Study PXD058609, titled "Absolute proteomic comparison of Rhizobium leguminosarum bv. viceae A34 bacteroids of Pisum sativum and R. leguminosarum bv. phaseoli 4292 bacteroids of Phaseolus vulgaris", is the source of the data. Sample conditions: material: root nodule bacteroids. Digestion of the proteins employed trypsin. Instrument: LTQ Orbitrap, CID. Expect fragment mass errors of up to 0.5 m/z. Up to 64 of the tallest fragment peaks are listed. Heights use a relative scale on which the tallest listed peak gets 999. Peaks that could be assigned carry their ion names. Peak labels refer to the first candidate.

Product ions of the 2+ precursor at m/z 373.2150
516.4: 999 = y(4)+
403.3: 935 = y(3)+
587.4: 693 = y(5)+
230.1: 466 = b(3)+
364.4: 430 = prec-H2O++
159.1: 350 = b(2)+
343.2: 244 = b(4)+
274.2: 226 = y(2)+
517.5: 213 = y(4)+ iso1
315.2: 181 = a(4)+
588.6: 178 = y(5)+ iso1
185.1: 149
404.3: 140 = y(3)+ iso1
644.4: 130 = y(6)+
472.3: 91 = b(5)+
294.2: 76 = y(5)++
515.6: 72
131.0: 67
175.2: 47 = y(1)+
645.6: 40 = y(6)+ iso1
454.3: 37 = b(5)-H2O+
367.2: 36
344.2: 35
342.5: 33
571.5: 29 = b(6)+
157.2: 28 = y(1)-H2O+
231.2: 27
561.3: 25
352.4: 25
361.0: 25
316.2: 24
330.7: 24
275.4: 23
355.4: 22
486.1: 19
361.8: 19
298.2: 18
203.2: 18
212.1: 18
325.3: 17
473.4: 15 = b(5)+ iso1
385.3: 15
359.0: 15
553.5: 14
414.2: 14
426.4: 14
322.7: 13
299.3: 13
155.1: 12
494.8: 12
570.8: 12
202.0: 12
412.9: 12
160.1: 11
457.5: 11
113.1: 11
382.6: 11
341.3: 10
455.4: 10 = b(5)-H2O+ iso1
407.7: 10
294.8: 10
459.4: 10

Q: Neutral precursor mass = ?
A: 744.415 Da, obtained as 2 × (m/z − 1.00728).

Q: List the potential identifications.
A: TGAIEVR
Probability correct: 99%

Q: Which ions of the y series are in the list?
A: y1, y2, y3, y4, y5 and y6.

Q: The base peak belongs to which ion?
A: The peak at m/z 516.4 is y(4)+: the last 4 residues (IEVR), charge 1+.

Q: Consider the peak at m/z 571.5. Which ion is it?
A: That peak, m/z 571.5, is b(6)+: the first 6 residues (TGAIEV), charge 1+.